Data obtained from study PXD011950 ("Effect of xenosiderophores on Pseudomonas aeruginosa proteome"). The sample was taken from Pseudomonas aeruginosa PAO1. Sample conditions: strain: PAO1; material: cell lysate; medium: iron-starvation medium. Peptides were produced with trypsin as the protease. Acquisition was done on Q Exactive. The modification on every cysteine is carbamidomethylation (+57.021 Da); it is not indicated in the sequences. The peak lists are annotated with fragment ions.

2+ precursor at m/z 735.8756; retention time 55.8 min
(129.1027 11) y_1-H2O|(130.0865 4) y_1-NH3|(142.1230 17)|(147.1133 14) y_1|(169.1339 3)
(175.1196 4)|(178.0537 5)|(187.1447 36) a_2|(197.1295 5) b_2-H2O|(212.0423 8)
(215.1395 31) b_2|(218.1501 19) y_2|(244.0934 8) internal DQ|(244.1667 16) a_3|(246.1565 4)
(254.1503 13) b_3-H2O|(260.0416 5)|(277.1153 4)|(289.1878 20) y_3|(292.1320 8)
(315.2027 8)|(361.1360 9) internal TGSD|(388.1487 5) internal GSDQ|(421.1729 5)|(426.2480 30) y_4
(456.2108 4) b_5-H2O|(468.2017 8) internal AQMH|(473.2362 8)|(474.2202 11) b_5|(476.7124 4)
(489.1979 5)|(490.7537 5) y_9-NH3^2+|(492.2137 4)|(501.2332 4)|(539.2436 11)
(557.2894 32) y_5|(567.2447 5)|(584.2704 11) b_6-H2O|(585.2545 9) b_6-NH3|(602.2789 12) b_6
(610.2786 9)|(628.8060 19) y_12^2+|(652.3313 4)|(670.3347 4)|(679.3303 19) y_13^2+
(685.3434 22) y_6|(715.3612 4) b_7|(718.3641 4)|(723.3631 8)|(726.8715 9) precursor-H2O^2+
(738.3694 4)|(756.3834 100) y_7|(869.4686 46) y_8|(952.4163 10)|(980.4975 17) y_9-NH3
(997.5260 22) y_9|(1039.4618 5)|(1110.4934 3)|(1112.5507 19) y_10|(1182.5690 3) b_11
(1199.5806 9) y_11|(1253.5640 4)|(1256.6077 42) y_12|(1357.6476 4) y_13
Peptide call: LTGSDQIAQMHAAK (confidence 0.99)
PTMs: none | Formula: C61H103N19O21S | Theoretical neutral mass: 1469.7297 Da | Precursor error: +4.7 ppm | Intensity explained: 80% | Backbone bonds with an ion: 13 of 13 | Source protein: Proline iminopeptidase (PA5080, Q9HUA3) | Stretches of unproven order: none